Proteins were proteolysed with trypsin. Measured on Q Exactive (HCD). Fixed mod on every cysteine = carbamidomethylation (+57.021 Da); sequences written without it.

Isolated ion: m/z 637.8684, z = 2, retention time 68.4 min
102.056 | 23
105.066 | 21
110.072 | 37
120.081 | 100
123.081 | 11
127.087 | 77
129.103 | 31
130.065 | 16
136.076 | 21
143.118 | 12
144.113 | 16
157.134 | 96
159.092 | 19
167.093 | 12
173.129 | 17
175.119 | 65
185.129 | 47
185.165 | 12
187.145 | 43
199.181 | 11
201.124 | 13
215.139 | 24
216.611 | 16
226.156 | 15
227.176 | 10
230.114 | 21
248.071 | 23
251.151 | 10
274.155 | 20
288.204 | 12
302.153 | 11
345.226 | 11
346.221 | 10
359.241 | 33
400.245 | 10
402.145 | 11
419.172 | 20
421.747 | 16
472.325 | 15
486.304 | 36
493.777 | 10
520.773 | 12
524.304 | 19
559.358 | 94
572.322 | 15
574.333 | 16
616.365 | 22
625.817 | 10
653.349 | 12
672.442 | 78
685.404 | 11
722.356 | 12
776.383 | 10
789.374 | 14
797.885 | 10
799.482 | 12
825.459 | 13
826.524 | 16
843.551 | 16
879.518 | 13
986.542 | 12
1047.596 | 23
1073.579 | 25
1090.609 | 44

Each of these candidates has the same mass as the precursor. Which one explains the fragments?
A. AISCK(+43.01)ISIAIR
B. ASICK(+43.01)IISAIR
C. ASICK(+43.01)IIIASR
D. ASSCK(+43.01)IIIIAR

A fits best.

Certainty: 0.90
Peak assignments: 157.134 is a2, 175.119 is y1, 185.129 is b2, 288.204 is y2, 302.153 is b5²⁺, 359.241 is y3, 419.172 is SCK(+43.01) internal, 472.325 is y4, 493.777 is y8-NH3²⁺, 559.358 is y5, 672.442 is y6, 826.524 is y7-NH3, 843.551 is y7, 986.542 is y8-NH3, 1073.579 is y9-NH3, 1090.609 is y9